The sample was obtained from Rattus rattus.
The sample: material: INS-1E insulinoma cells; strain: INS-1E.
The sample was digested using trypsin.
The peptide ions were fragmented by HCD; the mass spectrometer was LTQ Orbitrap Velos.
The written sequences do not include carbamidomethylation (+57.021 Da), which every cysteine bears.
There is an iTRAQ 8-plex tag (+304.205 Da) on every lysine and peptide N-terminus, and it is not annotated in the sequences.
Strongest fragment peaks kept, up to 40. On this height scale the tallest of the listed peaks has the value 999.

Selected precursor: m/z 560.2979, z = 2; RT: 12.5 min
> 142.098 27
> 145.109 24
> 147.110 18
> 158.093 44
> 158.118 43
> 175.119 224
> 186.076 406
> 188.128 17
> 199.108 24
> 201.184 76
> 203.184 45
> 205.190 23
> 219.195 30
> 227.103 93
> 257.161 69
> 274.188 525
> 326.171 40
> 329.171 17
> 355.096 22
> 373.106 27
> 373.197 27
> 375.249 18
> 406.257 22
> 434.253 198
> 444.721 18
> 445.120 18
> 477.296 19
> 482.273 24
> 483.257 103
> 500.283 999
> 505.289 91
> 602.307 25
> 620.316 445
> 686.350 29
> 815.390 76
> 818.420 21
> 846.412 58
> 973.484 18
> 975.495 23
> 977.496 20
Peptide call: EADPEVR [99%]
Mods: only the fixed ones
Molecular formula: C40[13C]7H78N13[15N]O17
Theoretical neutral mass: 1118.5875 Da
Error: -5.5 ppm
Explained intensity: 75%
Bonds covered: 5 of 6
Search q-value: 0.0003
From protein: Importin 4 (Predicted), isoform CRA_b (Ipo4, A6KH24)
Neutral mass: 1118.581 Da
Order not shown by the fragments: P4-E5
Peaks accounted for: {"y4": 500.283, "y2": 274.188, "b3": 620.316, "y1": 175.119, "b1": 434.253, "y4-NH3": 483.257, "internal PE": 227.103, "b2": 505.289, "y2-NH3": 257.161, "b5": 846.412, "y1-NH3": 158.093, "internal PEV": 326.171, "y6": 686.350, "b3-H2O": 602.307, "y4-H2O": 482.273, "internal PE-CO": 199.108, "a1": 406.257, "a5": 818.420, "a2": 477.296}